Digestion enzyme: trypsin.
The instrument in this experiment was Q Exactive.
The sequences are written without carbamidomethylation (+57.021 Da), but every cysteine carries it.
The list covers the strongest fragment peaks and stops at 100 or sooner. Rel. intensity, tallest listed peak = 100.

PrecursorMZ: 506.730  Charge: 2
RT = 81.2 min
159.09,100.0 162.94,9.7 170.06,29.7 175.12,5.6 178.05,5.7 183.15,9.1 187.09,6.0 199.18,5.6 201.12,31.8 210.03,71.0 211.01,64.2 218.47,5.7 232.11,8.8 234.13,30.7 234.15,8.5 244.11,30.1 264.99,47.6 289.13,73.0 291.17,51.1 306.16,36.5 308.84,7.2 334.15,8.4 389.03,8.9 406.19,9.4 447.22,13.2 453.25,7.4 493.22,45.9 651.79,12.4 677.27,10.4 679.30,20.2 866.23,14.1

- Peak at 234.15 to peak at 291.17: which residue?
  Between the peaks lies a gap of 57.02, matching glycine (G), for which the residue mass is 57.02.

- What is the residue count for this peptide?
  8 residues.

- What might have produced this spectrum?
  WFWSDGSK
P(correct): 0.99
Not ruled out: none

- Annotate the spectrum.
  159.09 Imm-W
234.15 y2
291.17 y3
306.16 a2
334.15 b2
406.19 y4
493.22 y5
679.30 y6

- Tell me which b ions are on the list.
  b2.

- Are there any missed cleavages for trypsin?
  The peptide contains none.

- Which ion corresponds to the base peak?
  You are looking at Imm-W at m/z 159.09, which corresponds to the immonium ion of tryptophan.

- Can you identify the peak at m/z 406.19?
  What appears at m/z 406.19 is y4, namely the last 4 residues (DGSK), charge 1+.